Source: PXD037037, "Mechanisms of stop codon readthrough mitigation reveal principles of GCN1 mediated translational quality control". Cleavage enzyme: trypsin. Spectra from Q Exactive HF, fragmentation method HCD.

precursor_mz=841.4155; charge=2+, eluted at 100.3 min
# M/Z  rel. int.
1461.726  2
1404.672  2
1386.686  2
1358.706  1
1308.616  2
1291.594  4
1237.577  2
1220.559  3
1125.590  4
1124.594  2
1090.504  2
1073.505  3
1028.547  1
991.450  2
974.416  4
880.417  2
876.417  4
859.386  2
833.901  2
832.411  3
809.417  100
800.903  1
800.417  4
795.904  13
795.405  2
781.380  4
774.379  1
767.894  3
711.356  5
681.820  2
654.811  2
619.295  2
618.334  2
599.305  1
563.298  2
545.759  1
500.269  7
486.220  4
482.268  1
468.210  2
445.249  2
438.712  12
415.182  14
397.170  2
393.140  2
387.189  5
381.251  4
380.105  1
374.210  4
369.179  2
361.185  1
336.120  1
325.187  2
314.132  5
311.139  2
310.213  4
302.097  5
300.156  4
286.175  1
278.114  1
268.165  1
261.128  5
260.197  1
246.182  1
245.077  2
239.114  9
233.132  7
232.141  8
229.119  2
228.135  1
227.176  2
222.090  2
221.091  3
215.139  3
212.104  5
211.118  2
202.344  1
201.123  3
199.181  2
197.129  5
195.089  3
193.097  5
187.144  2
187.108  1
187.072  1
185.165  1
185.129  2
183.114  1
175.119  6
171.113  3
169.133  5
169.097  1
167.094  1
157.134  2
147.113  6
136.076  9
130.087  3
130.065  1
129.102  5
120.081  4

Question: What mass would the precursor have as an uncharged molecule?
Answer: With 1.00728 as the proton mass, (m/z − 1.00728) × 2 = 1680.816 Da.

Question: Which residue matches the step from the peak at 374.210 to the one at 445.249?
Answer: A residue mass of 71.037, that of alanine (A), matches the observed gap of 71.039.

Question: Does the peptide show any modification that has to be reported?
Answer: Yes. Reportable: oxidation on M1.

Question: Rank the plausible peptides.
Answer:
1. M(+15.99)ILAFVDEETREGR - very strong

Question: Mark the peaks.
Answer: 175.12 y1+ | 232.14 y2+ | 361.19 y3+ | 618.33 y5+ | 876.42 y7+ | 438.71 y7++ | 991.45 y8+ | 1090.50 y9+ | 545.76 y9++ | 1237.58 y10+ | 619.30 y10++ | 1308.62 y11+ | 654.81 y11++ | 711.36 y12++ | 767.89 y13++ | 261.13 b2+ | 374.21 b3+ | 445.25 b4+ | 859.39 y7-NH3+ | 974.42 y8-NH3+ | 1220.56 y10-NH3+ | 1291.59 y11-NH3+ | 1404.67 y12-NH3+ | 197.13 b2-CH4SO+ | 310.21 b3-CH4SO+ | 381.25 b4-CH4SO+ | 1386.69 b12-CH4SO+ | 233.13 a2+ | 809.42 p-CH4SO++ | 832.41 p-H2O++ | 120.08 Imm-F

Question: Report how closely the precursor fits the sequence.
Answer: By calculation the m/z is 841.4143, which means an error of +1.4 ppm.

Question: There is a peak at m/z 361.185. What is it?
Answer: For m/z 361.185, the assignment is y3+: the last 3 residues (EGR), charge 1+.

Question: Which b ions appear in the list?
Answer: b2, b3 and b4.

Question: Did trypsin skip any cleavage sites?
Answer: No cut occurred after R11, so the count is 1.